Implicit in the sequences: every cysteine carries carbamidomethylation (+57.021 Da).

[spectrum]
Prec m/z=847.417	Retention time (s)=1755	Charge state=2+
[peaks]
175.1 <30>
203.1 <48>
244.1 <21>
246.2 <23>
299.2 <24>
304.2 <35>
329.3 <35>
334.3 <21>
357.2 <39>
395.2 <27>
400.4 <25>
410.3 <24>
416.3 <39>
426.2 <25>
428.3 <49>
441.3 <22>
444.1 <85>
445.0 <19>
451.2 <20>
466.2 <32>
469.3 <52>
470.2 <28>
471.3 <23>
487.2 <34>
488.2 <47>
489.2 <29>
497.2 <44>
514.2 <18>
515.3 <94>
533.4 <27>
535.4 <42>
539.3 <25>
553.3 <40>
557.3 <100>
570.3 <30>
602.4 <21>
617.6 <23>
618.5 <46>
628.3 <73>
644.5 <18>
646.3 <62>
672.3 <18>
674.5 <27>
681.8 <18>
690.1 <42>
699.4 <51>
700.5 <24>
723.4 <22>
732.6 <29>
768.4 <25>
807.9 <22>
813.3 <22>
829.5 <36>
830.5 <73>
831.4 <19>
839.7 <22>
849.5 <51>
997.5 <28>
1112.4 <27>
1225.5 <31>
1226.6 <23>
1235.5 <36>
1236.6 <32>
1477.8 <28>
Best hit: MVTHIN(deam)ALNPNPDEK
Certainty: very strong, 98%
Other candidates: none
Modifications: deamidation on N6
Elemental formula: C72H116N20O25S
Explained intensity: 25%
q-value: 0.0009
Observed mass: 1692.819 Da
Residues the ladder does not order: M1-V2, P12-K15
Fragment matches:
- b4, 469.3
- y6, 699.4
- a2, 203.1
- y4, 488.2
- a3, 304.2
- y11, 1225.5
- y13²⁺, 732.6
- y9, 997.5
- y10, 1112.4
- b7, 768.4
- y6 M+1, 700.5
- y11 M+1, 1226.6
- a4 or b8²⁺, 441.3
- y13-H2O²⁺, 723.4
- y7, 813.3
- y5, 602.4
- b4-H2O, 451.2
- y12²⁺, 681.8

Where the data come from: The sample: organism: enrichment culture (Acetobacterium wieringae and Comamonas sp.); material: cells; medium: H2/bicarbonate minimal medium; treatment: isoprene; time: 10 days. Enzyme: trypsin. The mass spectrometer used was Orbitrap Fusion Lumos, with HCD as the fragmentation method. Low-resolution MS/MS; allow 0.5 m/z on fragment masses.